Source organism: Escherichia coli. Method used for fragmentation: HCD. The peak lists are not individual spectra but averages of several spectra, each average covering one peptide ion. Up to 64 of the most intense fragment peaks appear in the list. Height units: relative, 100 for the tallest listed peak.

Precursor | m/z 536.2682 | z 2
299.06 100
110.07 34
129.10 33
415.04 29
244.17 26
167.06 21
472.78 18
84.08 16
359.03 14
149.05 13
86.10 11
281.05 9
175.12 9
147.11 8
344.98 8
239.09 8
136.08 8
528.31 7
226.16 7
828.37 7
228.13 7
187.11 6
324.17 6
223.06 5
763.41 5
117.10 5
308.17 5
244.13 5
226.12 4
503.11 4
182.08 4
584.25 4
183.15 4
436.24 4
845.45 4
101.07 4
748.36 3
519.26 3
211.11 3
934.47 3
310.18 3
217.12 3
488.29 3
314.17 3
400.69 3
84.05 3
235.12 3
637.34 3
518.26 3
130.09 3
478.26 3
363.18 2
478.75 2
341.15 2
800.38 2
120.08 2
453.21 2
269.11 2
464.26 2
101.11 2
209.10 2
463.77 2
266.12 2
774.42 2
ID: HK[Carboxymethyl]EMPFPK
Certainty: almost certain
Alternative assignments: n/a
Molecular formula: C49H74N12O13S
Bond coverage: 7 of 7
Labelled peaks: immonium E-H2O 84.05, immonium K-NH3 84.08, immonium K 101.11, immonium H 110.07, immonium F 120.08, y1-H2O 129.10, y1-NH3 130.09, y1 147.11, y2-H2O 226.16, y2 244.17, b2 324.17, b5++ 341.15, b3 453.21, y4 488.29, b4 584.25, y6 748.36, a6 800.38, b6 828.37, y7 934.47